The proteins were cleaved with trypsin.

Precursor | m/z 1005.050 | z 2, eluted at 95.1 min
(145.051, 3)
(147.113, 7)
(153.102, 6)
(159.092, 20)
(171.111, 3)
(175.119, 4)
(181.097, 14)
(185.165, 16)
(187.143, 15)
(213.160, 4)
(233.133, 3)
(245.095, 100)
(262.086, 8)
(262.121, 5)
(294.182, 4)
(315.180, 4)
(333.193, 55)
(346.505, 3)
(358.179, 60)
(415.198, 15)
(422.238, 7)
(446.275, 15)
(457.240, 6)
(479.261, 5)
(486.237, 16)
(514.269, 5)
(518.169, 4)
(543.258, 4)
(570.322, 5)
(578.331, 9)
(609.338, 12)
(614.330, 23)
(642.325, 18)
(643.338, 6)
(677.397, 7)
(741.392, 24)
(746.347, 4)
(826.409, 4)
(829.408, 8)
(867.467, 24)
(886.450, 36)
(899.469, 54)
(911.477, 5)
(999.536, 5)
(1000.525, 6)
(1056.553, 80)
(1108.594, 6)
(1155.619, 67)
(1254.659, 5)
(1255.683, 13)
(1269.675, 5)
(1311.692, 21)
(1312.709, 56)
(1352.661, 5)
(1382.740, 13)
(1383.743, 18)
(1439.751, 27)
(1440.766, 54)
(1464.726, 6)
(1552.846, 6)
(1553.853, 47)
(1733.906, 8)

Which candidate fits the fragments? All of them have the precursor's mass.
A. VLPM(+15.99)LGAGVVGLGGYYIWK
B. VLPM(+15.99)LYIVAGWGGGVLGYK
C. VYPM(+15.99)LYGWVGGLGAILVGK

Choice A (VLPM(+15.99)LGAGVVGLGGYYIWK).

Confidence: firm
Explained peaks: 1056.553 is y9 | 1155.619 is y10 | 358.179 is LPM(+15.99) internal | 333.193 is y2 | 886.450 is y7 | 1439.751 is y14 | 1311.692 is y12 | 159.092 is immonium W | 1383.743 is y13+i | 185.165 is a2 | 486.237 is PM(+15.99)LGA internal | 446.275 is y3 | 415.198 is PM(+15.99)LG internal | 1382.740 is y13 | 609.338 is y4 | 147.113 is y1 | 1552.846 is y15 | 457.240 is b4 | 570.322 is b5 | 999.536 is y8 | 315.180 is y2-H2O | 213.160 is b2 | 543.258 is PM(+15.99)LGAG internal